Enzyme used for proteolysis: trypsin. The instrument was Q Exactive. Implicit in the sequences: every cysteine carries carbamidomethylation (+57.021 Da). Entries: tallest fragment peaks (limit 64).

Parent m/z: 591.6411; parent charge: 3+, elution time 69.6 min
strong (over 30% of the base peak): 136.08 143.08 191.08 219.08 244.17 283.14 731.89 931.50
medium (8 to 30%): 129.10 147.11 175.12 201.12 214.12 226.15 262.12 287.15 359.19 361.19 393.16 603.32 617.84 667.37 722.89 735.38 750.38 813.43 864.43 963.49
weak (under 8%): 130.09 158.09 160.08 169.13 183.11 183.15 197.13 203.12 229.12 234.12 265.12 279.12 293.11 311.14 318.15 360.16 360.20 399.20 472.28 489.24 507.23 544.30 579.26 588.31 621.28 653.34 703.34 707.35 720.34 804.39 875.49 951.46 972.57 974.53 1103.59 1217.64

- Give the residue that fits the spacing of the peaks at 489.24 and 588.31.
  The separation is 99.07, consistent with valine (V) at residue mass 99.07.

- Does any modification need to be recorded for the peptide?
  None.

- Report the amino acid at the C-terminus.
  Arginine, symbol R.

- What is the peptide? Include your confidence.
  #1 FYEVFRPVFVENAR: 99%

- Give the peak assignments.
  175.12 (y1), 360.20 (y3), 489.24 (y4), 588.31 (y5), 735.38 (y6), 931.50 (y8), 544.30 (y9++), 617.84 (y10++), 667.37 (y11++), 731.89 (y12++), 813.43 (y13++), 311.14 (b2), 158.09 (y1-NH3), 359.19 (y6-H2O++), 1217.64 (y10-NH3), 722.89 (y12-H2O++), 283.14 (a2), 136.08 (Imm-Y)
Likely interfering peptide: SMVNFMLDPK, charge 2, m/z 591.29; its peaks: 147.11 (y1), 219.08 (b2), 244.17 (y2), 318.15 (b3), 472.28 (y4), 579.26 (b5), 603.32 (y5), 750.38 (y6), 864.43 (y7), 963.49 (y8)